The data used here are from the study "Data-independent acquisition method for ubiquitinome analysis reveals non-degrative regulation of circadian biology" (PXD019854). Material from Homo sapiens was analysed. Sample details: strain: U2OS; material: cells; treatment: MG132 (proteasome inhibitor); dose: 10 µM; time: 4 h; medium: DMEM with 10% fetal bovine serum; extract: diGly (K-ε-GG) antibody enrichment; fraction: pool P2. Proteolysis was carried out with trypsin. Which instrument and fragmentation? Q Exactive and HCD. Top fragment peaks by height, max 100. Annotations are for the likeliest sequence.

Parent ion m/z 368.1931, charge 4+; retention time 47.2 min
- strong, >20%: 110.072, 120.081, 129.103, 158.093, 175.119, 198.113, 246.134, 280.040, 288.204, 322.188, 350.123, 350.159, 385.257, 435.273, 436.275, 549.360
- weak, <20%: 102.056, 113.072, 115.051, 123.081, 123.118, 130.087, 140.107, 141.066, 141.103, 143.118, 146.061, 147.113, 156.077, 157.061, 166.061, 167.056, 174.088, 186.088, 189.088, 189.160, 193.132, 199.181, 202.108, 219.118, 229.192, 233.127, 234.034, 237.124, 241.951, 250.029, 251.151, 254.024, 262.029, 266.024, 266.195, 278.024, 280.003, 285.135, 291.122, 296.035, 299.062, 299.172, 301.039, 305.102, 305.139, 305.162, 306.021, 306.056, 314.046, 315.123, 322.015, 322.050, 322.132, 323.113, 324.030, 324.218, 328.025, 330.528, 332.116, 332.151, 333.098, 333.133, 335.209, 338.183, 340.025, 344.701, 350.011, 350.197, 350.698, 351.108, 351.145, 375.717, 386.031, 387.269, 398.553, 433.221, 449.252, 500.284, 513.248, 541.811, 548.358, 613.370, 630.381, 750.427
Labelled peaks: 385.257 [y3] | 175.119 [y1] | 110.072 [imm H] | 158.093 [y1-NH3] | 120.081 [imm F] | 288.204 [y2] | 375.717 [y6++] | 500.284 [y4] | 193.132 [y3++] | 449.252 [y7++] | 613.370 [y5] | 513.248 [internal FHID] | 102.056 [imm E] | 174.088 [a2] | 750.427 [y6]
Top candidate: NSEK(gg)FHIDPLR (confidence 99%)
Mass error: +0.7 ppm | Matched intensity: 32% | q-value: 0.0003 | Observed mass: 1468.743 Da